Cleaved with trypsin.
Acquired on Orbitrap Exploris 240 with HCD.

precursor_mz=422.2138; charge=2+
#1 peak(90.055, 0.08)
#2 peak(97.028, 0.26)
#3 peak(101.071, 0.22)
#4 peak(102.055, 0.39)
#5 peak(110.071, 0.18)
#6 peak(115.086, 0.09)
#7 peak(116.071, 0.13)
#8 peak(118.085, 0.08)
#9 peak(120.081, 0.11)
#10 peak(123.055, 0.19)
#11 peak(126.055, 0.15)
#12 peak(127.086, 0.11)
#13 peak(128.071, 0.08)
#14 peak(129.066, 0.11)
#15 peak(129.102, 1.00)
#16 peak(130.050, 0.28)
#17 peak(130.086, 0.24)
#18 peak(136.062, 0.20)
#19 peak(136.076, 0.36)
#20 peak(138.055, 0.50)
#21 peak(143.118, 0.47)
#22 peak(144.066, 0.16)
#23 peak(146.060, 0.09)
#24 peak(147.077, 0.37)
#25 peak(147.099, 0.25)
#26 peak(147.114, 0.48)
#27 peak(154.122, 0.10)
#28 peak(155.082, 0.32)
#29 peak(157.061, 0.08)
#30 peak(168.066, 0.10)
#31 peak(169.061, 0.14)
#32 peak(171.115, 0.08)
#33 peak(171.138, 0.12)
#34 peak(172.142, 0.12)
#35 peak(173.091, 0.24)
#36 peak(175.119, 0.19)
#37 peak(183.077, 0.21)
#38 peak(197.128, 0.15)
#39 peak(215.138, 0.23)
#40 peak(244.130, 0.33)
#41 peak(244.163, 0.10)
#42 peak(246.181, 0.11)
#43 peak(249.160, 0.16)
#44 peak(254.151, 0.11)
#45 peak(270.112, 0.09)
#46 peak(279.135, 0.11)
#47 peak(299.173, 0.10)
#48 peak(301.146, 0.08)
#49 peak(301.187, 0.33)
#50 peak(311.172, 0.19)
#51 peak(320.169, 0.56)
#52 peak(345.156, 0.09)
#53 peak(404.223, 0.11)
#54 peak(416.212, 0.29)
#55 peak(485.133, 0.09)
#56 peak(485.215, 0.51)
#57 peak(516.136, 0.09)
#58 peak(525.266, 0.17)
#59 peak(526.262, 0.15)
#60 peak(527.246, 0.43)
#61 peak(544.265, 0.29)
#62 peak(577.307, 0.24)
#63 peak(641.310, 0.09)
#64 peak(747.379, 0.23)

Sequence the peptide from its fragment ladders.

Precursor at m/z 422.2138 and 2+, hence neutral mass 842.413 Da.

y ladder, starting at 19.018 for water plus a proton, read from the C-terminus:
y1 147.114: +128.096 = K
y2 244.163: +97.049 = P
y3 301.187: +57.024 = G
y4 416.212: +115.025 = D
y5 544.265: +128.053 = Q
Remaining mass between the last y ion and MH+: 299.16 = perhaps L/I + W (order unknown)

What the steps support is <gap 299.16>QDGPK; they leave the rest open.

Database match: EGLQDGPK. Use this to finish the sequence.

- EGL: calculated 299.148, observed 299.16
Total: 842.413 Da calculated, 842.413 Da from the precursor.

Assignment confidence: 99%
Assignments: 101.07 -> Imm-Q, 102.06 -> a1, 129.10 -> y1-H2O, 130.09 -> y1-NH3, 147.11 -> y1, 169.06 -> b2-H2O, 244.16 -> y2, 301.19 -> y3, 416.21 -> y4, 526.26 -> y5-H2O, 527.25 -> y5-NH3, 544.27 -> y5